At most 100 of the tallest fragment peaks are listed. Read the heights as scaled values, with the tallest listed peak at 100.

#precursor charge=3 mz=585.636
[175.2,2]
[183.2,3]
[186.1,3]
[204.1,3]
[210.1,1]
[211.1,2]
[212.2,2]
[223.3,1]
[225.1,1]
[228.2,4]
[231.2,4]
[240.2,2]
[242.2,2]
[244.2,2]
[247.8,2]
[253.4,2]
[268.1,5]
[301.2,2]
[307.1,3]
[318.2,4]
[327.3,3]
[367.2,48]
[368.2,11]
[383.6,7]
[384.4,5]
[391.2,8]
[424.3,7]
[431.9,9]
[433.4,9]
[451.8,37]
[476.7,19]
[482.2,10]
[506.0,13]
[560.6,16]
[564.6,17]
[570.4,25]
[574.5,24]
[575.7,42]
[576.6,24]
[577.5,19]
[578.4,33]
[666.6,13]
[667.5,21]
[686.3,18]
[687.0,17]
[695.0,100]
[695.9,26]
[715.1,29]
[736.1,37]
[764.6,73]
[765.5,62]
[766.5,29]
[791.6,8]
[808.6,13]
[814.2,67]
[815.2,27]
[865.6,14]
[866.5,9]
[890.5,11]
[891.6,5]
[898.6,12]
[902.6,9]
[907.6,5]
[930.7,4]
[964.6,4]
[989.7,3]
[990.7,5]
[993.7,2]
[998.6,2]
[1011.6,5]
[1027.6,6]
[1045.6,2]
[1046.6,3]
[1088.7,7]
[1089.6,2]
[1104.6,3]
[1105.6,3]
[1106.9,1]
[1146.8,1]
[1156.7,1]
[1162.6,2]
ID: KVVGC[Carbamidomethyl]SC[Carbamidomethyl]VVVK[Carbamidomethyl]DYGK - more likely than not, 70%
Precursor neutral mass: 1753.886 Da
Peak assignments: 186.1 y2-H2O, 204.1 y2, 211.1 b2-NH3, 228.2 b2, 327.3 b3, 367.2 y3, 368.2 y3 13C, 433.4 y7^2, 482.2 y4, 667.5 y5, 686.3 y11^2 or b12-H2O^2, 695.0 b12^2, 715.1 y12^2, 764.6 y13^2, 791.6 b7, 814.2 y14^2, 865.6 y7, 866.5 y7 13C, 890.5 b8, 891.6 b8 13C, 964.6 y8, 989.7 b9, 1088.7 b10, 1089.6 b10 13C

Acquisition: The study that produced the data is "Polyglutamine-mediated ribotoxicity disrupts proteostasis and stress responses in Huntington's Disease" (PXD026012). Organisms in this study: Homo sapiens and Mus musculus. The sample: method: CID, ion trap MS/MS peak list (MaxQuant). Digestion protease: trypsin. Expect fragment mass errors of up to 0.5 m/z.